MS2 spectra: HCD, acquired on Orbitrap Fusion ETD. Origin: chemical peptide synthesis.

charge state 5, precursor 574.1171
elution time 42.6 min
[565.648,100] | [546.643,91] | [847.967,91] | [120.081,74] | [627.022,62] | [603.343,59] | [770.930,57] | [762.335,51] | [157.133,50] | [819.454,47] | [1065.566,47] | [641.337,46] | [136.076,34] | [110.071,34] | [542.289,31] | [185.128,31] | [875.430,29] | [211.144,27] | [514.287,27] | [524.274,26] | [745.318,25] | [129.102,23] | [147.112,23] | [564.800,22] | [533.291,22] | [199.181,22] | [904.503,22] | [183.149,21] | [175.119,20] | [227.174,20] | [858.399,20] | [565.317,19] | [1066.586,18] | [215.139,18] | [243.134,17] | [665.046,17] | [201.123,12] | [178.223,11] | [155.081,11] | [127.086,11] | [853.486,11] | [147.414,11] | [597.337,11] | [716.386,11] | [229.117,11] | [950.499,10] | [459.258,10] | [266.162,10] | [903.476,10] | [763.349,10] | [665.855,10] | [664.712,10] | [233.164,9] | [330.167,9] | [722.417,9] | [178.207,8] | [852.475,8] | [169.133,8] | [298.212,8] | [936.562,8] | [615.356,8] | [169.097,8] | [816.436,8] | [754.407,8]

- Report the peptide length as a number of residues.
  25 residues in total.

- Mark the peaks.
  175.119	y(1) +R
641.337	y(5)
754.407	y(6) +I
853.486	y(7) +V
1065.566	y(9) +PD
533.291	y(9)++
597.337	y(10)++ +K
665.855	y(11)++ +H
722.417	y(12)++ +L
770.930	y(13)++ +P
514.287	y(13)+++
819.454	y(14)++ +P
546.643	y(14)+++
847.967	y(15)++ +G
565.648	y(15)+++
904.503	y(16)++ +L
603.343	y(16)+++
627.022	y(17)+++ +A
664.712	y(18)+++ +L
243.134	b(2) +LE
762.335	b(6)
875.430	b(7) +L
950.499	y(8)-H2O
524.274	y(9)-H2O++
745.318	b(6)-NH3
858.399	b(7)-NH3
215.139	a(2)
127.086	GP-CO internal
155.081	GP internal
157.133	LA-CO internal
183.149	PL-CO internal
185.128	LA internal
199.181	LL-CO internal
201.123	IS internal
211.144	PL internal
227.174	LL internal
266.162	HK internal
298.212	LLA internal
110.071	Imm-H
136.076	Imm-Y
665.046	y(18)+++ iso1
763.349	b(6) iso1
1066.586	y(9) iso1

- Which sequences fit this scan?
  LENYQNLLALGPPLHKPDVISHLER (0.99)

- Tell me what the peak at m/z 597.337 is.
  m/z 597.337 corresponds to y(10)++, i.e. the last 10 residues (KPDVISHLER), charge 2+.

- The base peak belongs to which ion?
  The peak at m/z 565.648 is y(15)+++: the last 15 residues (GPPLHKPDVISHLER), charge 3+.